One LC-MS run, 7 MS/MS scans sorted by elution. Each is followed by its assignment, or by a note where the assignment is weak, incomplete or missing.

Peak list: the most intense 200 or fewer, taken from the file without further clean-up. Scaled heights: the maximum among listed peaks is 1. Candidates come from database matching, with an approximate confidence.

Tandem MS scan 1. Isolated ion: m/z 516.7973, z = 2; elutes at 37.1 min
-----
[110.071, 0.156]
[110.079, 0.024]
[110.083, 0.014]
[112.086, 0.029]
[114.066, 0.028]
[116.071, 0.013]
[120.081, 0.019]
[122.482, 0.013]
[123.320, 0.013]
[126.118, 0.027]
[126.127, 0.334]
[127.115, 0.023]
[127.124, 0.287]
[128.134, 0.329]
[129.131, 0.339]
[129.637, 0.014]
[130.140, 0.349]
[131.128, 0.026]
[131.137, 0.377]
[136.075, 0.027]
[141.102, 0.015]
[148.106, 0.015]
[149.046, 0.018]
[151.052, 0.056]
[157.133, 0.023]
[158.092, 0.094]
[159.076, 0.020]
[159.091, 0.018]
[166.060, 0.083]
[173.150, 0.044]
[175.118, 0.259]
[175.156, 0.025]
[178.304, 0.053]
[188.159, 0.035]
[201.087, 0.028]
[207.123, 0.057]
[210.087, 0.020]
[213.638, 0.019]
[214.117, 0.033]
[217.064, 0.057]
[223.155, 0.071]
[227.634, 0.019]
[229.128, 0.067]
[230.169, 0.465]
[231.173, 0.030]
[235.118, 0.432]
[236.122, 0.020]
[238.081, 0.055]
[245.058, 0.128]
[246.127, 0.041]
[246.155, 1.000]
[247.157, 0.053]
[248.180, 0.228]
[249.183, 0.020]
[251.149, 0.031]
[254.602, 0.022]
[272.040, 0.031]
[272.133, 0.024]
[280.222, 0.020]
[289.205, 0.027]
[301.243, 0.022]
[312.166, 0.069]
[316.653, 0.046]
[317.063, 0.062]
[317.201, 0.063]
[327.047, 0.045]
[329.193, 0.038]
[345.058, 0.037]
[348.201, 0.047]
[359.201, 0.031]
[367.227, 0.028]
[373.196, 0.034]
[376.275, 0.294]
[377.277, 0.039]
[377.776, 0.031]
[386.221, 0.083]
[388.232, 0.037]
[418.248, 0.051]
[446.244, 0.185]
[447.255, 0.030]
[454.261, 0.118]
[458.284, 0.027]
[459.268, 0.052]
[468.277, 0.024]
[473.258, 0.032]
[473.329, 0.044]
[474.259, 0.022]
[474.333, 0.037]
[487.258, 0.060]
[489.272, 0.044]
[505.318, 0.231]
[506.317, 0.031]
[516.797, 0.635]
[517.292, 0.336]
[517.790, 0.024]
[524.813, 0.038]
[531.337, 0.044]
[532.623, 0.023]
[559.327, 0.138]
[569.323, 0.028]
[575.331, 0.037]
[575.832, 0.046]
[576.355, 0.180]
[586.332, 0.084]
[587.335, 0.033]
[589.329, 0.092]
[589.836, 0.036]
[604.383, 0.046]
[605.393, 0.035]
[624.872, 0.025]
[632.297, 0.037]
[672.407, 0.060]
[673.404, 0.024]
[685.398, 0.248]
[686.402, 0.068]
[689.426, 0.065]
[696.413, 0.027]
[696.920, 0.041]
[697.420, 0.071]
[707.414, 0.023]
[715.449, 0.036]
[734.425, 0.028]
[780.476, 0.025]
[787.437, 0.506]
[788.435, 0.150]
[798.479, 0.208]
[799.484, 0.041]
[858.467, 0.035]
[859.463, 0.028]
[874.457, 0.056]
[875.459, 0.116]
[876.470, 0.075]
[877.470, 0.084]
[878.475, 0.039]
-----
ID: [TMT6plex]-SEILDAR
How sure: tentative, 60%
Other contenders: none in contention
Interpreted peaks: 175.118 y1, 246.155 y2, 317.201 b1, 446.244 b2, 559.327 b3, 672.407 b4, 787.437 b5, 858.467 b6, 158.092 y1-NH3, 229.128 y2-NH3, 289.205 a1, 418.248 a2, 531.337 a3, 516.797 precursor 2+, 112.086 Imm-R-NH3, 230.169 tag ion, 126.118 reporter ion, 126.127 reporter ion, 127.124 reporter ion, 128.134 reporter ion, 129.131 reporter ion, 130.140 reporter ion, 131.137 reporter ion, 231.173 tag ion 13C, 247.157 y2 13C, 788.435 b5 13C, 859.463 b6 13C

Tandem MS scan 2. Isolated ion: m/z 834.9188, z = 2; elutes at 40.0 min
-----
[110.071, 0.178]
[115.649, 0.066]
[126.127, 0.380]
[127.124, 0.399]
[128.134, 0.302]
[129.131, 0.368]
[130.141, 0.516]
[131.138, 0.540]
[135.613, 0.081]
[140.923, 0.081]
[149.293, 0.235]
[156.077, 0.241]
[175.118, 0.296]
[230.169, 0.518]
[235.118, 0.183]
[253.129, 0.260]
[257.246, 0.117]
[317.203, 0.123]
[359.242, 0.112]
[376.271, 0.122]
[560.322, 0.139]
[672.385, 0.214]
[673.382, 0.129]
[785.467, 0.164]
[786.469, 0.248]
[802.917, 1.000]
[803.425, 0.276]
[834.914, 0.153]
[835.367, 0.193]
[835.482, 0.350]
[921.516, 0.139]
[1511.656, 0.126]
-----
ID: unknown

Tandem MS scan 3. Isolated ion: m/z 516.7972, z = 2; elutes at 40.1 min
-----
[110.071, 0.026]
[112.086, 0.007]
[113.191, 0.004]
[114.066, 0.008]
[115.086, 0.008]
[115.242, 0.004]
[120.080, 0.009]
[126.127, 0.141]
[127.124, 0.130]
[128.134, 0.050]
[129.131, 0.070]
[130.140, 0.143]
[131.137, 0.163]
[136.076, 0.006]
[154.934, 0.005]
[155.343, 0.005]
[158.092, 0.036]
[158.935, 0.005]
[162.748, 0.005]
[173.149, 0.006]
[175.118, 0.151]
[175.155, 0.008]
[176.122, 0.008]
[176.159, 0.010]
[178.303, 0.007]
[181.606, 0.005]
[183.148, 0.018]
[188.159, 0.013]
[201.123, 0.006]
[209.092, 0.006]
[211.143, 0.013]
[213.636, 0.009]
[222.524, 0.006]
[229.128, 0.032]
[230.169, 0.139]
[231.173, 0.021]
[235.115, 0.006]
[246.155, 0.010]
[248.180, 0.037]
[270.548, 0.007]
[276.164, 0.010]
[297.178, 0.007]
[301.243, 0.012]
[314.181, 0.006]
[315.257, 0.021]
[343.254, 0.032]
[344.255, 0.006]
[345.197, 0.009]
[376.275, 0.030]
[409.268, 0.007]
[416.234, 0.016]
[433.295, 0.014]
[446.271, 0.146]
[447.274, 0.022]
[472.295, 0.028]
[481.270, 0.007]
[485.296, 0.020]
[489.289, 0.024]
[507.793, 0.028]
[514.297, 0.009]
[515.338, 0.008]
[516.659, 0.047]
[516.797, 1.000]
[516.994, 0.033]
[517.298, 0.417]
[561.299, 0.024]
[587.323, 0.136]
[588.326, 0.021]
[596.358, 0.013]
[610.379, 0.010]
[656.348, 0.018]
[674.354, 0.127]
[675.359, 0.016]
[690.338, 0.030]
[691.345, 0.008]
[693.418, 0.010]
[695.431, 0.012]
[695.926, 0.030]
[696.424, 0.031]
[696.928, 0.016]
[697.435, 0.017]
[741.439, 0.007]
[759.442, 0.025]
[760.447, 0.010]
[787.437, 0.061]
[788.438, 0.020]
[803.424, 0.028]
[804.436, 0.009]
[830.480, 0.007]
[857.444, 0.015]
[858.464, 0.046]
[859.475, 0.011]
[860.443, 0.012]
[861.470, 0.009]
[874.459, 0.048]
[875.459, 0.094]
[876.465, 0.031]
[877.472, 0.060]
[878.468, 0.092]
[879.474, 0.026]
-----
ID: [TMT6plex]-LEDLSAR
How sure: speculative, 30%
Other contenders: [TMT6plex]-LEDSLAR - speculative, 5%
Interpreted peaks for the leading candidate: 175.118 y1, 246.155 y2, 446.271 y4, 561.299 y5, 690.338 y6, 343.254 b1, 472.295 b2, 587.323 b3, 787.437 b5, 858.464 b6, 158.092 y1-NH3, 229.128 y2-NH3, 315.257 a1, 759.442 a5, 830.480 a6, 507.793 precursor-H2O 2+, 516.797 precursor 2+, 112.086 Imm-R-NH3, 230.169 tag ion, 126.127 reporter ion, 127.124 reporter ion, 128.134 reporter ion, 129.131 reporter ion, 130.140 reporter ion, 131.137 reporter ion, 176.122 y1 13C, 231.173 tag ion 13C, 344.255 b1 13C, 447.274 y4 13C, 517.298 precursor 2+ 13C, 588.326 b3 13C, 691.345 y6 13C, 760.447 a5 13C, 788.438 b5 13C, 859.475 b6 13C

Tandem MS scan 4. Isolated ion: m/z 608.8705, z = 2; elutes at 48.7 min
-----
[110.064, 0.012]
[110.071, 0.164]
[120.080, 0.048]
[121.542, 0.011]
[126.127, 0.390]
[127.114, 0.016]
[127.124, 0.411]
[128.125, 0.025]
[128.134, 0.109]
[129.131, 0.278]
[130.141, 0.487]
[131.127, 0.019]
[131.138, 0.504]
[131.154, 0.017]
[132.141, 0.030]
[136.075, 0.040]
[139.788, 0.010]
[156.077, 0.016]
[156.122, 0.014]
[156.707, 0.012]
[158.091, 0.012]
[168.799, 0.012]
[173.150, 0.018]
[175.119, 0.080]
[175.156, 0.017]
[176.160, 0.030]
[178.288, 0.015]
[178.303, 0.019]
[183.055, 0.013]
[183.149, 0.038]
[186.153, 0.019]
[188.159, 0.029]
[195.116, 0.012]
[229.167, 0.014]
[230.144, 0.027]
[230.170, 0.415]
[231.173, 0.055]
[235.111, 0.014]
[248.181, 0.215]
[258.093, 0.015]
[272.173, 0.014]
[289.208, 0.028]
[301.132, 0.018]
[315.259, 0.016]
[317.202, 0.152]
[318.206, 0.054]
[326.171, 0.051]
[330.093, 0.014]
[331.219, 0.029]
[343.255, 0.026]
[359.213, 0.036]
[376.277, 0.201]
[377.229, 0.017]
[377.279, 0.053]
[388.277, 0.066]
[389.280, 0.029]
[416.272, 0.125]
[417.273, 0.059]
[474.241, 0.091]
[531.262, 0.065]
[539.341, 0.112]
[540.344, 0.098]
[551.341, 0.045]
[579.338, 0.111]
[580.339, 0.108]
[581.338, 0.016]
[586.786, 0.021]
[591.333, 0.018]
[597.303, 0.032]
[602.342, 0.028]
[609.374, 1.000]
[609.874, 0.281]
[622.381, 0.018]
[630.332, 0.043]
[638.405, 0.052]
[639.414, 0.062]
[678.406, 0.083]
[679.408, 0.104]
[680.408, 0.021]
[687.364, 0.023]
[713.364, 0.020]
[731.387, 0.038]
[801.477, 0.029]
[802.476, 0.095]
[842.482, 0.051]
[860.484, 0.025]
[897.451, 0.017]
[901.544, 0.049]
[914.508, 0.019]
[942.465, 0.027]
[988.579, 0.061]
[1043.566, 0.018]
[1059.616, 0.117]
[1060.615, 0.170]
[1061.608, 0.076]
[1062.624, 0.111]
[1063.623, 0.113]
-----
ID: none found

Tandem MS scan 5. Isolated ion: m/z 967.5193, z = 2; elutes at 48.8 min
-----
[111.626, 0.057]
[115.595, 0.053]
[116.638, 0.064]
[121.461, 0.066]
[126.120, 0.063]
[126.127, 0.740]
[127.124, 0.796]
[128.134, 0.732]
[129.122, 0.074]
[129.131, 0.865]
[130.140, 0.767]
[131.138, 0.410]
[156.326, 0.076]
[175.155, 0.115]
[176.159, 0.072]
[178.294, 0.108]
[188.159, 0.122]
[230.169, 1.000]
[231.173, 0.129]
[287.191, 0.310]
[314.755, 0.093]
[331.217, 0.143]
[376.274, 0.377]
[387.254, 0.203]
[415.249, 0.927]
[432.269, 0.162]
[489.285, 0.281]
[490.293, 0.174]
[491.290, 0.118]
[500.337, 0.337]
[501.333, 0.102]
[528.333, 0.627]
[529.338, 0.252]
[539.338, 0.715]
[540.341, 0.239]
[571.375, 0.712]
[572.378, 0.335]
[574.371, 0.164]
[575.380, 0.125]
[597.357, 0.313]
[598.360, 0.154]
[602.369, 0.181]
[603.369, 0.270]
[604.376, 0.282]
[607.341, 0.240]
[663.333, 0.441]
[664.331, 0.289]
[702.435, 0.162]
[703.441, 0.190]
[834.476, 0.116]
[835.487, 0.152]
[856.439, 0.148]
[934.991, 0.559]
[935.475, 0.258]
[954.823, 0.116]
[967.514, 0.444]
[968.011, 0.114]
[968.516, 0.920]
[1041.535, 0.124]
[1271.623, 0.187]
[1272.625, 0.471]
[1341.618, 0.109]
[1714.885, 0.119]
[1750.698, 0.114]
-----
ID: none found

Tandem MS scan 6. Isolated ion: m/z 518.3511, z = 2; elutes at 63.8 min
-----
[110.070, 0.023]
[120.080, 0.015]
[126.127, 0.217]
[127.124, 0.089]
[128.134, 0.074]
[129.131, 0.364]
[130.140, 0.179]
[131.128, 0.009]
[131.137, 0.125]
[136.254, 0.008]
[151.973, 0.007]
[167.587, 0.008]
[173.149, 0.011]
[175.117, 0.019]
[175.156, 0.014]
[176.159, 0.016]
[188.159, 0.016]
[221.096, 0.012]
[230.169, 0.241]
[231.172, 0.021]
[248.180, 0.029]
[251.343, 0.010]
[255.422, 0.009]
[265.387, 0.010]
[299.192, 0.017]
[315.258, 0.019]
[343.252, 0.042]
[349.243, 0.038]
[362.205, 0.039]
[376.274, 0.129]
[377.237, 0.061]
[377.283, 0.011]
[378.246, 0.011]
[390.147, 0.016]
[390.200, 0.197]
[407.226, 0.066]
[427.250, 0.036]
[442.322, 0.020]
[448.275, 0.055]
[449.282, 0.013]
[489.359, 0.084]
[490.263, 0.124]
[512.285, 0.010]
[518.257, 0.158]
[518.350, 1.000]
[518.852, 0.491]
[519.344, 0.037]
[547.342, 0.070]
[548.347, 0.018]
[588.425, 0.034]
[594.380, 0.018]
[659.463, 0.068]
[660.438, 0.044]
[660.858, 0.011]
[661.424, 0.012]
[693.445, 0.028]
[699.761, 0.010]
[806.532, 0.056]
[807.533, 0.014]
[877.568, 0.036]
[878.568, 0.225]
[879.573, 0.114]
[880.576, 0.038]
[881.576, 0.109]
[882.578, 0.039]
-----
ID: unknown

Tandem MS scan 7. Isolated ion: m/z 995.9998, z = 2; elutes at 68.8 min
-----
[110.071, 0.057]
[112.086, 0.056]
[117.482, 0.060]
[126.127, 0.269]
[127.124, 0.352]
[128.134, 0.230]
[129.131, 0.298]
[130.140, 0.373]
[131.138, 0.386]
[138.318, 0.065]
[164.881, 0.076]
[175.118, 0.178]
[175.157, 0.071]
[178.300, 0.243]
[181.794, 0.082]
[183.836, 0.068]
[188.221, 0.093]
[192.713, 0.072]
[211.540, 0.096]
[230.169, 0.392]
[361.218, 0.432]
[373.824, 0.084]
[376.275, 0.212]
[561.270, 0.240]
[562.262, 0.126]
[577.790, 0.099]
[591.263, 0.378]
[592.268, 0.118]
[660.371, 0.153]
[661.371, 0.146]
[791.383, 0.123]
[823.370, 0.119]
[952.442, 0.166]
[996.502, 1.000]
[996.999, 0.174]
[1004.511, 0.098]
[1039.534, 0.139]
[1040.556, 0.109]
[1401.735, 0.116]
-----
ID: [TMT6plex]-MDDISPVQTDALDSVR
How sure: good, 85%
Other contenders: none in contention
Interpreted peaks: 175.118 y1, 660.371 y6, 1004.511 y9, 361.218 b1, 591.263 b3, 791.383 b5, 112.086 Imm-R-NH3, 230.169 tag ion, 126.127 reporter ion, 127.124 reporter ion, 128.134 reporter ion, 129.131 reporter ion, 130.140 reporter ion, 131.138 reporter ion, 592.268 b3 13C

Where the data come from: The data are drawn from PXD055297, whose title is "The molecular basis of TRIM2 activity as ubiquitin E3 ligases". Organisms in this study: Homo sapiens and Mus musculus. Lysis, reduction/alkylation, SP3 trypsin digestion, TMT isobaric labelling, pooling, offline high pH reversed-phase fractionation; nanoLC C18 with DDA on Orbitrap Fusion Lumos, positive mode. Sample details: method: TMT isobaric labelling, high pH reversed-phase fractionation, nanoLC-MS/MS DDA; fraction: fraction 7. Digestion was done with trypsin. Fragmentation type: HCD.